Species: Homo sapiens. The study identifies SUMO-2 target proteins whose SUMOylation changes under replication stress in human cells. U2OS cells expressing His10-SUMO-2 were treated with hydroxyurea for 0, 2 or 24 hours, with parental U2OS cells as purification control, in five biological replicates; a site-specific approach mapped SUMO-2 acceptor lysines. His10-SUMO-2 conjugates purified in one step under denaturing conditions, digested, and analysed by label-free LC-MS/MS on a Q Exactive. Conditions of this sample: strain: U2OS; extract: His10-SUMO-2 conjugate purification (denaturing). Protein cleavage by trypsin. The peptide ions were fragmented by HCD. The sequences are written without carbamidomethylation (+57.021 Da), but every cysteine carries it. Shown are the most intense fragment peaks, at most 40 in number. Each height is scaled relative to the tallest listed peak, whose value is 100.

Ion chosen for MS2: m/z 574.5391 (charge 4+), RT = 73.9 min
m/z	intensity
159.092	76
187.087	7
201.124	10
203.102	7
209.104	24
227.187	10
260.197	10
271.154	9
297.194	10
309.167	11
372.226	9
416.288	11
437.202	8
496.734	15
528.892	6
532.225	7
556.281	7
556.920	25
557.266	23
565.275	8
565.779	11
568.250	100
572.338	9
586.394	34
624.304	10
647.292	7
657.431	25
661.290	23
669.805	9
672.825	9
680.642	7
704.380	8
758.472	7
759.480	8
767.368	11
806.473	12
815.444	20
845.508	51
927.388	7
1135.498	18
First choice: AHADHVGQGFDWQSTAAVGVLK at M+1 (90%)
Modifications: none; Elemental formula: C102H152N30O31; Monoisotopic mass: 2293.1240 Da; Backbone bonds with an ion: 11 of 21; From protein: Lysine-specific demethylase 9 (RSBN1, Q5VWQ0); Location: 581-602; Organism: Homo sapiens
Fragment annotation:
159.092 W immonium
209.104 b2+
260.197 y2+
416.288 y4+
437.202 b9++
532.225 b5+
568.250 b11++
586.394 y6+
657.431 y7+
661.290 b12++
758.472 y8+
759.480 y8+ isotope
845.508 y9+
1135.498 b11+